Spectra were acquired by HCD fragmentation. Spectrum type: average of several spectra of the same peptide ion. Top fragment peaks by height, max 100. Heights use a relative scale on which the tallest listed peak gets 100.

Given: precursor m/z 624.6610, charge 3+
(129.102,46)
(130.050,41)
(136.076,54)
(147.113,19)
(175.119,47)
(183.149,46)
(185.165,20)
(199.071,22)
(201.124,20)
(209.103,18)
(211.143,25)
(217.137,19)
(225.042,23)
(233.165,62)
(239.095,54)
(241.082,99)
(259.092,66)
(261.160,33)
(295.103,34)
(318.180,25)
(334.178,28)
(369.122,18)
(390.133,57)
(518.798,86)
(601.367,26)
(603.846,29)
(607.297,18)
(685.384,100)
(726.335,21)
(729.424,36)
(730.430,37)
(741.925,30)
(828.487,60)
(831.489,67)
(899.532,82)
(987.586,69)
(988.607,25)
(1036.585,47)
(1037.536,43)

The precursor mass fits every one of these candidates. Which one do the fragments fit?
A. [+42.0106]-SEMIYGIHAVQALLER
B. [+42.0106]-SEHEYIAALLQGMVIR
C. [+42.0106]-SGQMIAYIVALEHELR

[+42.0106]-SEMIYGIHAVQALLER, listed as A. Matched b and y ion counts: 13 for A, 3 for B and 2 for C.

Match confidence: high, 99%
Peaks accounted for:
b1	130.050
immonium Y	136.076
y1	175.119
HA internal	209.103
b2-18	241.082
b2	259.092
IYG internal	334.178
b3	390.133
y9(2+)	518.798
y5	601.367
y11(2+)	603.846
y12(2+)	685.384
y6	729.424
y13(2+)	741.925
y7	828.487
y8	899.532
y9	1036.585